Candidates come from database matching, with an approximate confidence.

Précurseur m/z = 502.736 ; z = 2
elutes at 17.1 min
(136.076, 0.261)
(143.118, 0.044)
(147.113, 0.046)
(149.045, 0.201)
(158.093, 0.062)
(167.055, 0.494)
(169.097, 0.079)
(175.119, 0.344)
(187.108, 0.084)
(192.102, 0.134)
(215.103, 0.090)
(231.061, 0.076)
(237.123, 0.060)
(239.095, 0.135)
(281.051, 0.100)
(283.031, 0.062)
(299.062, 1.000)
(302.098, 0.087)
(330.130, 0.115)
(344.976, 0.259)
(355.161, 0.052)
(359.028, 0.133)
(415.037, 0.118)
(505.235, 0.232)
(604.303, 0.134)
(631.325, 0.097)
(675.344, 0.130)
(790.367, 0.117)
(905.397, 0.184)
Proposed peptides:
* VN[Deamidated]DAVTNDR, 0.99
PTMs: deamidation on N2
Elemental formula: C39H65N13O18
Explained intensity: 32%
Measured neutral mass: 1003.457 Da
Residues the ladder does not order: T6-D8
Fragment matches: {"158.09": "y1-NH3", "175.12": "y1", "187.11": "a2", "215.10": "b2", "302.10": "internal N[Deamidated]DA", "330.13": "b3", "505.24": "y4", "604.30": "y5", "675.34": "y6", "790.37": "y7", "905.40": "y8"}

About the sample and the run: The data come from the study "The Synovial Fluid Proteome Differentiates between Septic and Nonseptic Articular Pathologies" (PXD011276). Species of origin: Equus caballus. Recorded for this sample: material: synovial fluid; health: osteoarthritis; extract: ProteoMiner low-abundance protein enrichment, on-bead tryptic digest. The sample was digested using trypsin. The experiment used Q Exactive as its mass spectrometer.